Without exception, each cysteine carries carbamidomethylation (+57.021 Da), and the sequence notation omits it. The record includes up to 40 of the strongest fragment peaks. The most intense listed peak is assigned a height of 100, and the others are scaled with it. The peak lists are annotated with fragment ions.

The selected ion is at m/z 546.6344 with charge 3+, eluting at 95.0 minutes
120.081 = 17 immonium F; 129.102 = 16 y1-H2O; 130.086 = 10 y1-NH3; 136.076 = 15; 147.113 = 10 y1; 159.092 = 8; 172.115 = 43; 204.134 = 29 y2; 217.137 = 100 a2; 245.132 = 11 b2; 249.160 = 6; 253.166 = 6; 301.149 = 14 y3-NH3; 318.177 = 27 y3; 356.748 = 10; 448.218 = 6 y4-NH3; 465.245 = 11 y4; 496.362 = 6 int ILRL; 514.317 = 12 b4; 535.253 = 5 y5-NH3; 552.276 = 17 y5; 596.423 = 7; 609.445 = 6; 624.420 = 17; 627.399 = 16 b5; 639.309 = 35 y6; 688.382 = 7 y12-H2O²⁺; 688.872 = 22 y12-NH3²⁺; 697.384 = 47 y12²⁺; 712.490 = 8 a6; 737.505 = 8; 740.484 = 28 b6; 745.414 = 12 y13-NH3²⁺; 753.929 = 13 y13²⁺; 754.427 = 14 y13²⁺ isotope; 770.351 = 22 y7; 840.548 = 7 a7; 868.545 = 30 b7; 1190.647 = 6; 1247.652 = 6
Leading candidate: MILRLLQMSSFNGK (confidence 99%)
Formula: C72H124N20O19S2 | Error: +1.3 ppm | Organism: Trichoplusia ni | Order not shown by the fragments: L3-R4

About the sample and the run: Sample organism: Trichoplusia ni. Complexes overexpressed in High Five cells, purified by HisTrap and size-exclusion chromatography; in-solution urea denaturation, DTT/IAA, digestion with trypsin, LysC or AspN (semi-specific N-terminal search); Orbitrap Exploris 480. Experimental condition: strain: High Five cells; material: purified recombinant human UBR4/KCMF1/CALM1 complex with copurified insect proteins; extract: HisTrap affinity and size-exclusion purification. The protease here was trypsin. Mass spectrometer: Orbitrap Exploris 480. Fragmentation method: HCD.